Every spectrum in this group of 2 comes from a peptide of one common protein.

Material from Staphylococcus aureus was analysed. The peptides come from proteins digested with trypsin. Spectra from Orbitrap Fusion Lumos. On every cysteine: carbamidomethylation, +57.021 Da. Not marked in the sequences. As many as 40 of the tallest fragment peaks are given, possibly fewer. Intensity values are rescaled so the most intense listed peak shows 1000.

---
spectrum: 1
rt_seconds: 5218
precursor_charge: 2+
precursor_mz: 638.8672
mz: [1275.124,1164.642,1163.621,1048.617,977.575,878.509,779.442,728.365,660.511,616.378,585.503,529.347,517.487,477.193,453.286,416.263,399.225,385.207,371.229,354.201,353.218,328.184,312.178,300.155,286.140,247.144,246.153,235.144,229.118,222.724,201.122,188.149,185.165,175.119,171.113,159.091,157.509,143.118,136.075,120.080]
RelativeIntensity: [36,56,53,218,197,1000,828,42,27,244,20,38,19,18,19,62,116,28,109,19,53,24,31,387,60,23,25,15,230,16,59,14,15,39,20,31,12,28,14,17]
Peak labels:
175.119 y1 +R
246.153 y2 +A
416.263 y4 +GL
529.347 y5 +L
616.378 y6 +S
779.442 y7 +Y
878.509 y8 +V
977.575 y9 +V
1048.617 y10 +A
229.118 b2 +LD
300.155 b3 +A
399.225 b4 +V
201.122 a2
371.229 a4
143.118 internal AV-CO
171.113 internal AV
286.140 internal DAV
385.207 internal DAVV
136.075 imm(Y)
Call: LDAVVYSLGLAR - high

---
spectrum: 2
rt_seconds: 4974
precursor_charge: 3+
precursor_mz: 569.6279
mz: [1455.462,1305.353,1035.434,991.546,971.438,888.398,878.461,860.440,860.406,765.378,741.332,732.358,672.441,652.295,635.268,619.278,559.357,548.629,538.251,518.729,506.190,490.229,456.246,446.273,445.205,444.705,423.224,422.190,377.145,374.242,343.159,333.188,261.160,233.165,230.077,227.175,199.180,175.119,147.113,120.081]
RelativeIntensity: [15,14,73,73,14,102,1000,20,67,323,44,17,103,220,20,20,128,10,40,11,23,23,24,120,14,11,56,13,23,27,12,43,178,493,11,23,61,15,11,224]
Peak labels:
175.119 y1 +R
333.188 y3 +AS
446.273 y4 +L
559.357 y5 +L
672.441 y6 +I
741.332 b7
888.398 b8 +F
444.705 b8^2+
1035.434 b9 +M[Oxidation]
971.438 b9-CH4SO
860.406 a8
120.081 imm(F)
Call: FGVHGENFM[Oxidation]ILLASR - high

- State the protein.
  Small ribosomal subunit protein uS4 (rpsD, P66562).

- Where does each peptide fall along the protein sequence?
  FGVHGENFMILLASR (79-93), LDAVVYSLGLAR (94-105).

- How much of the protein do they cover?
  27 of 200 residues, which is 14%.